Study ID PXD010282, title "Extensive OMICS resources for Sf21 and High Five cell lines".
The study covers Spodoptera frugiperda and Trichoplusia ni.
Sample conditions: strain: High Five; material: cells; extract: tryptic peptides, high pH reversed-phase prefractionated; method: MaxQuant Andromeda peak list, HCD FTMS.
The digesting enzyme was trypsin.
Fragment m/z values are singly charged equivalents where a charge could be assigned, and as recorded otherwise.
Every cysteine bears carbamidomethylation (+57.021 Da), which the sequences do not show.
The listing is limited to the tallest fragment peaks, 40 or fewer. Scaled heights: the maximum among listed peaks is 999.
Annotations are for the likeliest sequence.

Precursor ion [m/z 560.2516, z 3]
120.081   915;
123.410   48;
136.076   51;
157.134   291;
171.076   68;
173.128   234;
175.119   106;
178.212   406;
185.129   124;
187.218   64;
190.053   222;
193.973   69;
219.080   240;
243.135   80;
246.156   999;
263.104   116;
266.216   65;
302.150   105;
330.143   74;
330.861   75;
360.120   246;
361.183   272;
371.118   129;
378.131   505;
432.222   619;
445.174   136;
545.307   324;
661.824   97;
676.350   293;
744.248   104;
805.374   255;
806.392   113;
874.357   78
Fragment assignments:
  175.12 y1
  246.16 y2
  361.18 y3
  432.22 y4
  545.31 y5
  676.35 y6
  805.37 y7
  874.36 b8
  744.25 b7-NH3
  219.08 a2
  157.13 int AL-CO
  185.13 int AL
  243.14 int LE
Proposed sequence: DMNAEEALEMLAN[Deamidated]AR, firm
Modifications: deamidation on N13
Monoisotopic mass: 1677.7338 Da
Intensity explained: 50%
Bonds covered: 7 of 14
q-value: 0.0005
Protein match: Protein Gawky isoform X1 (LOC113492080, A0A7E5VA61)
Species: Trichoplusia ni
Stretches of unproven order: D1-L8